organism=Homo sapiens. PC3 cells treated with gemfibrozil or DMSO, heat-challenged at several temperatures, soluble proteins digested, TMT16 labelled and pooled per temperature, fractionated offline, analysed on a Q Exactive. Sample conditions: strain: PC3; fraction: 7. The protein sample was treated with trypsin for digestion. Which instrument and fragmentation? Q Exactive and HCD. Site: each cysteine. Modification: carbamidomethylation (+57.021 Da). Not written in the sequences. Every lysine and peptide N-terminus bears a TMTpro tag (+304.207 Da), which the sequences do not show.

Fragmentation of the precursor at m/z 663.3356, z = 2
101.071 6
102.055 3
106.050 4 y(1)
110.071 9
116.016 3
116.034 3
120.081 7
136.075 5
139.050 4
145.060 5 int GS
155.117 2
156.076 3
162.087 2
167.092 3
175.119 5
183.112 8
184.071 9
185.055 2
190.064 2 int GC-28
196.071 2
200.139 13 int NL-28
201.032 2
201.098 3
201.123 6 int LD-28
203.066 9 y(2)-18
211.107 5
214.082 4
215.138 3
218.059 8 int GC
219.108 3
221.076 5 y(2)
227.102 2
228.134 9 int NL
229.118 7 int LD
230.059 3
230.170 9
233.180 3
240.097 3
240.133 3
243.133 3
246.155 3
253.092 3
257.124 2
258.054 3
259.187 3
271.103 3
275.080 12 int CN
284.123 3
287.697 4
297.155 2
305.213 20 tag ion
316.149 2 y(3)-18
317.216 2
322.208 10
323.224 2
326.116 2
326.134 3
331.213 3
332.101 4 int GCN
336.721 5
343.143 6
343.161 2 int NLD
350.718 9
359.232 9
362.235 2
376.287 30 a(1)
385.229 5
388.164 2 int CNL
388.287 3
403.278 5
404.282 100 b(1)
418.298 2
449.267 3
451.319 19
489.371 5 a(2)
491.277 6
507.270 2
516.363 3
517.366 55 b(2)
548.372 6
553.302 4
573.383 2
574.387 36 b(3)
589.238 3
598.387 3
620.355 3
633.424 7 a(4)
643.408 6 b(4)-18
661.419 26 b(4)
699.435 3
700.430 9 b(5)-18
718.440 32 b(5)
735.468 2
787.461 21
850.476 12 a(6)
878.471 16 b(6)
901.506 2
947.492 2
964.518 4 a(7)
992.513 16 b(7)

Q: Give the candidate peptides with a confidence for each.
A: VIGSGCNLDS - 99%